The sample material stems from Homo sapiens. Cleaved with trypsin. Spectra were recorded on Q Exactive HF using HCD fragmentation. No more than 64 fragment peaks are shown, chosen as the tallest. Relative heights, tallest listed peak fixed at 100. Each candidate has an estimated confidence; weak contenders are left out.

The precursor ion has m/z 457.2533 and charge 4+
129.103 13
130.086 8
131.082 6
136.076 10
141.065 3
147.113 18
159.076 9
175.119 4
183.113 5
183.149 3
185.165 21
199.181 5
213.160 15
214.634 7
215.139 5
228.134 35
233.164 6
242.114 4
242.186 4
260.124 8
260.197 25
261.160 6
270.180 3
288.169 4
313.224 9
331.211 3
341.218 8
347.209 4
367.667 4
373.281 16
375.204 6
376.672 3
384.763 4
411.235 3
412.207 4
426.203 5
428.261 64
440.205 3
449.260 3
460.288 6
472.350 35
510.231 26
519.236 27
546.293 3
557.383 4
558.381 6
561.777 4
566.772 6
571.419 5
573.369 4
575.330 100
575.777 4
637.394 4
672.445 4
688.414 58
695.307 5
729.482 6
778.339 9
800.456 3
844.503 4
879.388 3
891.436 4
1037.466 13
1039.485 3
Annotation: y1 +K at 147.113 | y2 +L at 260.197 | y3 +I at 373.281 | b7^2 at 510.231 | b8^2 +I at 566.772 | y1-18 at 129.103 | y1-17 at 130.086 | y2-18 at 242.186
Possible identities:
* KHHPWM[Oxidation]WISHPILK | 0.55
* TGNLGNVVHIERFKNK | 0.05
The evidence is split between these peptides.
Observed mass: 1824.984 Da